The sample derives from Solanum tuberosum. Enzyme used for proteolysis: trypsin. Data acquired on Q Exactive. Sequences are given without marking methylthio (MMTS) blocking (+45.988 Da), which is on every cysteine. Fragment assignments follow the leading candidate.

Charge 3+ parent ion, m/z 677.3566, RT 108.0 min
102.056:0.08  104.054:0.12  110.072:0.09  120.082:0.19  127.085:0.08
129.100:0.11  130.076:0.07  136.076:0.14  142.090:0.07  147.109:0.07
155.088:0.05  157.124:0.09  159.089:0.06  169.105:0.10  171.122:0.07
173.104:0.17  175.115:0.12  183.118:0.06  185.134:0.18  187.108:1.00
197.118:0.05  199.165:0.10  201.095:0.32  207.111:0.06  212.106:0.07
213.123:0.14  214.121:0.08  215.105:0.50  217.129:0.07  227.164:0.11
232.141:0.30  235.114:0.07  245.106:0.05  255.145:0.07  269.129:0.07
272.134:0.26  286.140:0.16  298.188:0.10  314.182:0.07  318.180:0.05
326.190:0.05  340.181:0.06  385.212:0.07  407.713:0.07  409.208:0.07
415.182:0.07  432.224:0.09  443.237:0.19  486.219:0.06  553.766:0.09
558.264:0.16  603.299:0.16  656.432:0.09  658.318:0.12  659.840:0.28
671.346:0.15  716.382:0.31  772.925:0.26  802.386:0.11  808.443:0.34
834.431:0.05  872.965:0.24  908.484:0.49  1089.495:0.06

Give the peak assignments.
{"232.141": "y2 +GR", "432.224": "y4 +AE", "658.318": "y6 +PE", "407.713": "y7 2+ +R", "553.766": "y9 2+ +YE", "603.299": "y10 2+ +V", "659.840": "y11 2+ +L", "716.382": "y12 2+ +L", "772.925": "y13 2+ +L", "808.443": "y14 2+ +A", "872.965": "y15 2+ +E", "908.484": "y16 2+ +A", "215.105": "b2 +DV", "286.140": "b3 +A", "415.182": "b4 +E", "486.219": "b5 +A", "1089.495": "y9-NH3", "187.108": "a2", "671.346": "p-H2O 3+", "102.056": "Imm-E", "136.076": "Imm-Y"}

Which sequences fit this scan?
DVAEALLLVYERPEAEGR
Estimated confidence: 99%
Runners-up: -

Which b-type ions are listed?
b2, b3, b4 and b5.

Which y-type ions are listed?
y2, y4, y6, y7, y9, y10, y11, y12, y13, y14, y15 and y16.